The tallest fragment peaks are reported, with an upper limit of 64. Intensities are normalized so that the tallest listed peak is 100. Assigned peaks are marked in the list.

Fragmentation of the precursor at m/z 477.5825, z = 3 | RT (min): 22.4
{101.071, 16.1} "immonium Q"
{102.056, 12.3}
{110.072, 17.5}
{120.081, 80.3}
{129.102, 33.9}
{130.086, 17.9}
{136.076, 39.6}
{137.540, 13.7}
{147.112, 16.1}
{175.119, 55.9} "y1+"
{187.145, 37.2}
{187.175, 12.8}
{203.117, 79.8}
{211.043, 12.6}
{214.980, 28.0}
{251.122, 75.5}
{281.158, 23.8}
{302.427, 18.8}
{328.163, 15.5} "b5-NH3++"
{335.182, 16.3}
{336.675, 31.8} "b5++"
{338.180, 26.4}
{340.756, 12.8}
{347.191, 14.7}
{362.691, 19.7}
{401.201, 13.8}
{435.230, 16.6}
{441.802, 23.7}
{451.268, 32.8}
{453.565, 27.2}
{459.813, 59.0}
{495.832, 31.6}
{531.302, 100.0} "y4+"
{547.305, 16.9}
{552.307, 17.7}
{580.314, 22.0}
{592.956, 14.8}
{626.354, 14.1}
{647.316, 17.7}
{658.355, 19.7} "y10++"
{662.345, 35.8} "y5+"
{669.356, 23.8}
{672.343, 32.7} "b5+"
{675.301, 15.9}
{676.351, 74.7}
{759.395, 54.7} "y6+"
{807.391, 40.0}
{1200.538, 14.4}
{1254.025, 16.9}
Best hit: DRK(cam)SQPMGLWR
Posterior probability: 0.70
Also possible: none of these, probability 0.30
Precursor neutral mass: 1429.726 Da

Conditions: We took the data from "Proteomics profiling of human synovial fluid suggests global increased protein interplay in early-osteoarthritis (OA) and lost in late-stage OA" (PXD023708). The origin of the sample is Homo sapiens. Recorded for this sample: material: synovial fluid; clinical group: knee osteoarthritis. The proteins underwent trypsin digestion. Spectra from Q Exactive HF-X, fragmentation method HCD.